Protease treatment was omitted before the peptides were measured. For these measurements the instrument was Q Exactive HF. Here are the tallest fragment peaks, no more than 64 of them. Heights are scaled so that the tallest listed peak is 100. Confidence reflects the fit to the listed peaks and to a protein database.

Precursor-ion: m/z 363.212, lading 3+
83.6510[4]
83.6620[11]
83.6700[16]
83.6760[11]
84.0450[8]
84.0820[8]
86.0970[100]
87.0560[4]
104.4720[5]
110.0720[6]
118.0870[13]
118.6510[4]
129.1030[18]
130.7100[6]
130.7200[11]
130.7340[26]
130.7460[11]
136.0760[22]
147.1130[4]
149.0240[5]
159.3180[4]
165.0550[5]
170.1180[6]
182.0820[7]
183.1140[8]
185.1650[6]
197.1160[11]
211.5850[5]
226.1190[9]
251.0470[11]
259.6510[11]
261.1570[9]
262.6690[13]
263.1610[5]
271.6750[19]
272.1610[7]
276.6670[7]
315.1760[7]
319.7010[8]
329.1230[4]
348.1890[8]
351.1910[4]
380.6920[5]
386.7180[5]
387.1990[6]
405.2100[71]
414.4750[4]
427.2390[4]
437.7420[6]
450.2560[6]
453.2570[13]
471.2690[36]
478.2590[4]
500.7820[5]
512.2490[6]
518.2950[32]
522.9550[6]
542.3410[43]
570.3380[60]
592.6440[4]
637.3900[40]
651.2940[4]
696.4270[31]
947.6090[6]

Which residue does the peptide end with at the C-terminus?
K, that is, lysine.

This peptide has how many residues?
11 residues long.

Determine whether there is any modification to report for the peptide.
No, none.

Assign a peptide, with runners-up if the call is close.
- GRVGTVIGSNK: 99%

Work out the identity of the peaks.
147.1130 → y1
261.1570 → y2
348.1890 → y3
405.2100 → y4
518.2950 → y5
259.6510 → y5(2+)
471.2690 → b5
570.3380 → b6
129.1030 → y1-H2O
387.1990 → y4-H2O
453.2570 → b5-H2O
276.6670 → b6-H2O(2+)
542.3410 → a6
84.0820 → imm K-NH3
86.0970 → imm L/I
87.0560 → imm N